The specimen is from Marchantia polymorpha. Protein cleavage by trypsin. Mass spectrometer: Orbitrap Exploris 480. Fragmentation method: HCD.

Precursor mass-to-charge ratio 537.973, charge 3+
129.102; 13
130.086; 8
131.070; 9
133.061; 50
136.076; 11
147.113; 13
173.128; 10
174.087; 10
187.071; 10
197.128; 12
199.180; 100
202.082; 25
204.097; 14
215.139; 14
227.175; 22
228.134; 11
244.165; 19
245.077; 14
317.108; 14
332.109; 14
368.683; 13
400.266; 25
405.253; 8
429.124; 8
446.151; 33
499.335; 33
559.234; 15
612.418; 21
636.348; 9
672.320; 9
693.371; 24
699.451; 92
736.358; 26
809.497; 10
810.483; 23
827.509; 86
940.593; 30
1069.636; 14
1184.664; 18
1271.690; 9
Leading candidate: IINSDEIQSIVRPK - near certain, 99%
Mods: none
Molecular formula: C70H122N20O23
Calculated mass: 1610.8992 Da
Matched intensity: 79%
Bond coverage: 12 of 13
Protein: Large ribosomal subunit protein uL4 C-terminal domain-containing protein (AXG93_2779s1090, A0A176W4M1)
Location: 294-307
Protein's organism: Marchantia polymorpha
Observed mass: 1610.897 Da
Stretches of unproven order: none
Peak identities:
129.10  y1-H2O
130.09  y1-NH3
147.11  y1
174.09  int NS-CO
199.18  a2
202.08  int NS
227.18  b2
228.13  int IN
244.17  y2
245.08  int DE
317.11  int NSD
332.11  int SDE
400.27  y3
405.25  y7-H2O++
446.15  int NSDE
499.34  y4
612.42  y5
636.35  y11++
672.32  b6
693.37  y12++
699.45  y6
809.50  y7-H2O
810.48  y7-NH3
827.51  y7
940.59  y8
1069.64  y9
1184.66  y10
1271.69  y11